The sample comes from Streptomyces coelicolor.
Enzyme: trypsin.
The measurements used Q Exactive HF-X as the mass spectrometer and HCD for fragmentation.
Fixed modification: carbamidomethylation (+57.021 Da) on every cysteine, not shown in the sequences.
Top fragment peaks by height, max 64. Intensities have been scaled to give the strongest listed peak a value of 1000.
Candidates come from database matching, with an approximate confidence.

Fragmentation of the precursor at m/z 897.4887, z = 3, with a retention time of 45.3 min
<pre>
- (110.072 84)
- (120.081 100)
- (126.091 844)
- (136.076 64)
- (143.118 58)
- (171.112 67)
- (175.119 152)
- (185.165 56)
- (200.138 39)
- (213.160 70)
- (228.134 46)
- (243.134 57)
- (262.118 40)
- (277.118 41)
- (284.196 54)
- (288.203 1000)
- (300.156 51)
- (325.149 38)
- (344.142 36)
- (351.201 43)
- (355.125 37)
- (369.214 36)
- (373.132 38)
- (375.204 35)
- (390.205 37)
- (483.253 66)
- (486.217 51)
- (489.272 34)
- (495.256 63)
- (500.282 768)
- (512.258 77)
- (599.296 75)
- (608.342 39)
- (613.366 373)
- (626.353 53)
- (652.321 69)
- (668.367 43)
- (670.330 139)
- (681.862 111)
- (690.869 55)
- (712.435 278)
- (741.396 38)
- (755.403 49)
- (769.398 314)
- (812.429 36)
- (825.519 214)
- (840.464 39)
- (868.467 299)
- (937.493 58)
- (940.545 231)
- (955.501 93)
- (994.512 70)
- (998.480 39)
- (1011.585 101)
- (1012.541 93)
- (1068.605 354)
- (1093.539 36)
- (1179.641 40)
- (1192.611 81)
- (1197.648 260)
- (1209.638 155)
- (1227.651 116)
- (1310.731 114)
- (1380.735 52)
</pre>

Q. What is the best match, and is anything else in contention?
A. NFLHSAVVSGPTK(+42.01)LEGADLVIPDLR
Confidence: confident, 99%

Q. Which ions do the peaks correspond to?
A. y2 288.203, immonium K(ac)-NH3 126.091, y4 500.282, y5 613.366, y10 1068.605, b7 769.398, b8 868.467, y6 712.435, y11 1197.648, y8 940.545, y7 825.519, y1 175.119, b6 670.330, y12 1310.731, b13-H2O++ 681.862, y9 1011.585, immonium F 120.081, b9 955.501, immonium H 110.072, b12-H2O 1192.611, b4 512.258, b5 599.296, internal LV 213.160, b10-H2O 994.512, b6-H2O 652.321, internal AV 171.112, y4-NH3 483.253, immonium K(ac) 143.118, b9-H2O 937.493, internal LE 243.134, internal LV-CO 185.165, b13++ 690.869, internal K(+42.01)L 284.196, b13 1380.735, internal LEG 300.156, internal PTK(+42.01)-H2O 351.201, b2 262.118, y11-H2O 1179.641, internal EGAD 373.132, internal PTK(+42.01) 369.214, b3 375.204